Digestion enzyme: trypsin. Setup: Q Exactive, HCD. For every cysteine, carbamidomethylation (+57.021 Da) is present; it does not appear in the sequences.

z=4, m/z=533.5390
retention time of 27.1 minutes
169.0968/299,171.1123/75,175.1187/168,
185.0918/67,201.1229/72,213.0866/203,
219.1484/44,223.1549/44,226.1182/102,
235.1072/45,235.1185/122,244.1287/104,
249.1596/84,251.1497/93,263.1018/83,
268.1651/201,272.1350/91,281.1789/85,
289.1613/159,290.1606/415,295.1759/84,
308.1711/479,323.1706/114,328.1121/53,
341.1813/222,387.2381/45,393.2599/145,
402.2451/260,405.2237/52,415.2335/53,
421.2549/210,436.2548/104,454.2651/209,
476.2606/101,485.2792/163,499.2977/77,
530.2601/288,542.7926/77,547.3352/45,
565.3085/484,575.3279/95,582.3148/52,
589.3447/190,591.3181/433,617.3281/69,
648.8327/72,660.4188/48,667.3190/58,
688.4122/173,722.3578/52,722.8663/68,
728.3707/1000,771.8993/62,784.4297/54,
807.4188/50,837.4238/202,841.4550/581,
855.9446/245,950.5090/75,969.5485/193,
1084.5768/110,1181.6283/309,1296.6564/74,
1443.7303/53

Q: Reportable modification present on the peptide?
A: No, there is none to report.

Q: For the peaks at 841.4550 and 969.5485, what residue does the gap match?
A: Gap of 128.0935 observed, consistent with residue mass 128.0950 for lysine (K).

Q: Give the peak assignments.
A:
* 175.1187 = y1
* 289.1613 = y2
* 402.2451 = y3
* 565.3085 = y4
* 728.3707 = y5
* 841.4550 = y6
* 969.5485 = y7
* 485.2792 = y7^2+
* 1084.5768 = y8
* 542.7926 = y8^2+
* 1181.6283 = y9
* 591.3181 = y9^2+
* 1296.6564 = y10
* 648.8327 = y10^2+
* 1443.7303 = y11
* 771.8993 = y12^2+
* 807.4188 = y13^2+
* 855.9446 = y14^2+
* 171.1123 = b2
* 421.2549 = b4
* 589.3447 = b6
* 295.1759 = b6^2+
* 688.4122 = b7
* 950.5090 = b9
* 272.1350 = y2-17
* 582.3148 = y9-18^2+
* 393.2599 = a4
* 660.4188 = a7
* 169.0968 = int(PA)
* 185.0918 = int(DP-28)
* 213.0866 = int(DP)
* 223.1549 = int(LH-28)
* 235.1072 = int(FD-28)
* 235.1185 = int(HP)
* 244.1287 = int(DK)
* 251.1497 = int(LH)
* 263.1018 = int(FD)
* 268.1651 = int(PAV)
* 308.1711 = int(GLH)
* 328.1121 = int(DPD)
* 341.1813 = int(PDK)
* 405.2237 = int(GLHP)
* 415.2335 = int(PAVF)
* 454.2651 = int(PDKL)
* 530.2601 = int(PAVFD)
* 617.3281 = int(PDKLY)

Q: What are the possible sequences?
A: IGLHPAVFDPDKLYYINR, highly likely

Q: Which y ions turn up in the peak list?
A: y1, y2, y3, y4, y5, y6, y7, y8, y9, y10, y11, y12, y13 and y14.